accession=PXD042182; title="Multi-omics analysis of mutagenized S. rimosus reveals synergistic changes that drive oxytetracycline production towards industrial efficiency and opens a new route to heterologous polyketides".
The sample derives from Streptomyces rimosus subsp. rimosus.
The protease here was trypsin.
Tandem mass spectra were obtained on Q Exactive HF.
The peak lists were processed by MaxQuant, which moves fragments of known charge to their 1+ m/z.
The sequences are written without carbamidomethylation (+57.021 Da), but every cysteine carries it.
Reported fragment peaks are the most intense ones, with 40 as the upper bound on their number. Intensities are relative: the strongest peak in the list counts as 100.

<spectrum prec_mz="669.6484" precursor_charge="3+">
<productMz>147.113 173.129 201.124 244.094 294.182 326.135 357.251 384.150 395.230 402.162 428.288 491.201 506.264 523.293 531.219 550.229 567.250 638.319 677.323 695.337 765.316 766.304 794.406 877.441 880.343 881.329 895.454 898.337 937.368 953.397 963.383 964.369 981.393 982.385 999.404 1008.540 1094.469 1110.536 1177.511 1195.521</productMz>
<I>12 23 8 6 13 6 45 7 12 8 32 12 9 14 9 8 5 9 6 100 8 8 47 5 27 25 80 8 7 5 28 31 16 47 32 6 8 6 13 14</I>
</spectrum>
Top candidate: QDVSHTDDTITVGDQTFK - very high
Modifications: none
Precursor mass error: +0.2 ppm
Explained intensity: 75%
Bonds covered: 11 of 17
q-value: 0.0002
Protein match: Glyceraldehyde-3-phosphate dehydrogenase 2 (gap2, A0ABY3Z951)
Precursor neutral mass: 2005.923 Da
Matched peaks: 147.11: y1 | 173.13: TV-28 internal | 201.12: TV internal | 244.09: b2 | 294.18: y2 | 326.14: b3-17 | 395.23: y3 | 402.16: GDQT internal | 491.20: b9-18(2+) | 506.26: y4-17 | 523.29: y4 | 550.23: b5-17 | 567.25: b5 | 638.32: y5 | 677.32: y6-18 | 695.34: y6 | 765.32: b7-18 | 766.30: b7-17 | 794.41: y7 | 877.44: y8-18 | 880.34: b8-18 | 881.33: b8-17 | 895.45: y8 | 981.39: b9-18 | 982.39: b9-17 | 999.40: b9 | 1008.54: y9 | 1094.47: b10-18 | 1195.52: b11-18